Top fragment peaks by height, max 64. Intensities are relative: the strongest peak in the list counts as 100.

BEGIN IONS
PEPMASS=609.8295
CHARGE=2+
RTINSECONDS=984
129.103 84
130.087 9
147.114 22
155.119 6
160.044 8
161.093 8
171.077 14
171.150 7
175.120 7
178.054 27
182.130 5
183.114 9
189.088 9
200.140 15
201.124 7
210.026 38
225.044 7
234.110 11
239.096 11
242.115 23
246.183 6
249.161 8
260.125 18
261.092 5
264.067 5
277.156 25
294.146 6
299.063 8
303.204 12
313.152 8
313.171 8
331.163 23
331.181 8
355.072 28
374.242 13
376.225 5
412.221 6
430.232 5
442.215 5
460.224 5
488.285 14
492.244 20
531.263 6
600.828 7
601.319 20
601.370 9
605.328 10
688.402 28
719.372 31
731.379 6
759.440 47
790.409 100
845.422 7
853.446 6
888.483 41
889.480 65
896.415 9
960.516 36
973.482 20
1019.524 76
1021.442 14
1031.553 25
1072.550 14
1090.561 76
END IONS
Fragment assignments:
y1-H2O 129.10
y1-NH3 130.09
y1 147.11
b2-H2O 182.13
b2-NH3 183.11
b2 200.14
y2 246.18
y3 303.20
b3-H2O 313.17
b3 331.18
y4 374.24
b4-H2O 442.22
b4 460.22
y5 488.29
b5 531.26
p-H2O++ 600.83
p-NH3++ 601.32
y6 601.37
y7 688.40
b7 731.38
y8 759.44
b8 845.42
y9 888.48
b10 973.48
y10 1019.52
b11 1072.55
y11 1090.56
Possible identities:
* KAMEASLNAGVK (99%)
Modifications: none
Calculated mass: 1217.6438 Da
Matched intensity: 47%
Protein match: Small ribosomal subunit protein uS3 (rpsC, Q1Q151)
Organism: Kuenenia stuttgartiensis
Measured neutral mass: 1217.644 Da

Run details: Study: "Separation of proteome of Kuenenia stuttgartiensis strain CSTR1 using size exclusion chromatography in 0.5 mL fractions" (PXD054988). The sample analysed here came from Candidatus Kuenenia stuttgartensis. The sample: run type: fraction series; strain: CSTR1; material: cell extract; extract: size exclusion fraction F3 (0.5 mL); fraction: F3. Peptides were generated by digestion with trypsin. MS instrument: Orbitrap Fusion | fragmentation: HCD.